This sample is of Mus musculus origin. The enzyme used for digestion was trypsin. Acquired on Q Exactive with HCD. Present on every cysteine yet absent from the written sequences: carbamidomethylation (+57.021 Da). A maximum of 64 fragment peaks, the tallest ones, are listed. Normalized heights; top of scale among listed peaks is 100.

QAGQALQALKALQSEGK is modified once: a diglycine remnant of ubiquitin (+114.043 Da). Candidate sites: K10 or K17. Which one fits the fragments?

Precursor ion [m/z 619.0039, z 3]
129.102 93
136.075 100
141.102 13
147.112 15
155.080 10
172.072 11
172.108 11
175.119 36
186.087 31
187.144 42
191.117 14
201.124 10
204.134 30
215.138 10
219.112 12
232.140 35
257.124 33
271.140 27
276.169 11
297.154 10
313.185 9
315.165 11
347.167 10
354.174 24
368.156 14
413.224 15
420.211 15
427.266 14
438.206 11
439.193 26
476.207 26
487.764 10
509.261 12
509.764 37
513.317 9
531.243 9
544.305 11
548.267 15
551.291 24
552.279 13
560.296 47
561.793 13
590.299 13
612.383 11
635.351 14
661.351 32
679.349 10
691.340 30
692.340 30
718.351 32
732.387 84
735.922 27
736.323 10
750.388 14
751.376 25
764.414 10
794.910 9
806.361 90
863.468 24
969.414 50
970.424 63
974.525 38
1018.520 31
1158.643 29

What is seen for y2 at 204.134, y6 at 661.351 and y7 at 732.387 fits K10 and does not fit K17. Result: site K10, QAGQALQALK(gg)ALQSEGK.

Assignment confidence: secure
Peaks accounted for: 129.102 is y1-H2O; 732.387 is y7; 974.525 is y8; 257.124 is b3; 661.351 is y6; 204.134 is y2; 1158.643 is y10; 735.922 is y13^2+; 439.193 is b5-NH3; 751.376 is b8-NH3; 551.291 is b6-H2O; 863.468 is b9-H2O; 548.267 is y5; 147.112 is y1; 420.211 is y4; 427.266 is ALK(gg) internal; 750.388 is b8-H2O; 635.351 is y11-NH3^2+; 368.156 is b4-NH3; 552.279 is b6-NH3; 438.206 is b5-H2O; 172.108 is a2; 544.305 is y9^2+; 315.165 is y3-H2O; 679.349 is b7-H2O; 487.764 is y8^2+; 313.185 is QAL internal; 531.243 is y5-NH3